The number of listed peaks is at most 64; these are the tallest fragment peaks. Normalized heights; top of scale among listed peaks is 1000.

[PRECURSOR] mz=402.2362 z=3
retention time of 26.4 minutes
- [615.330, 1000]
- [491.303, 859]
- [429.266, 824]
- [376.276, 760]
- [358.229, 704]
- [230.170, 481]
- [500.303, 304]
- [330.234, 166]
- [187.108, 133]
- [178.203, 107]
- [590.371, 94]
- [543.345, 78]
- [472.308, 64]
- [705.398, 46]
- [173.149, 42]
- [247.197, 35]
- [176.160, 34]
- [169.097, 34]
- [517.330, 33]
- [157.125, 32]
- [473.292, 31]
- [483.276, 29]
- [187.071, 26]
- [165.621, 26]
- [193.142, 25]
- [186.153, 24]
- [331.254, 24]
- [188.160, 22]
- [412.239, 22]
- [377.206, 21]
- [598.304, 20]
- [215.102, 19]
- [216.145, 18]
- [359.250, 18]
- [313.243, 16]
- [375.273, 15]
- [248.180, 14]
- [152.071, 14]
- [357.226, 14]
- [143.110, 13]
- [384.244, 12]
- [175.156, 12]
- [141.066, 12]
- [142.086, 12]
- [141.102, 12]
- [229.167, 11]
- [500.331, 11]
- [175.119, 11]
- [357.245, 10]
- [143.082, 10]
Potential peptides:
1) [TMT6plex]-QAADVDK[TMT6plex] (high)
Calculated monoisotopic mass: 1203.6865 Da | Mass error: +0.2 ppm | Backbone bonds with an ion: 6 of 6 | Stretches of unproven order: none
Fragment assignments:
  376.28 y1
  491.30 y2
  590.37 y3
  705.40 y4
  358.23 b1
  429.27 b2
  500.30 b3
  615.33 b4
  359.25 y1-NH3
  473.29 y2-H2O
  412.24 b2-NH3
  483.28 b3-NH3
  598.30 b4-NH3
  330.23 a1
  472.31 a3
  143.08 AA internal
  187.07 AD internal
  187.11 DV-CO internal
  215.10 DV internal
  230.17 whole tag

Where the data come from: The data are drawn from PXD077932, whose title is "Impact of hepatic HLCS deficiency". Taxonomy: Mus musculus. The sample: run type: fraction series; material: liver; genotype: Hlcs floxed; time: 24 h fasted; tmt mix: eGFP-injected control and iCre-injected Hlcs liver knockout; fraction: 20. The peptides result from digestion with trypsin. MS/MS on Orbitrap Fusion Lumos, fragmentation by HCD.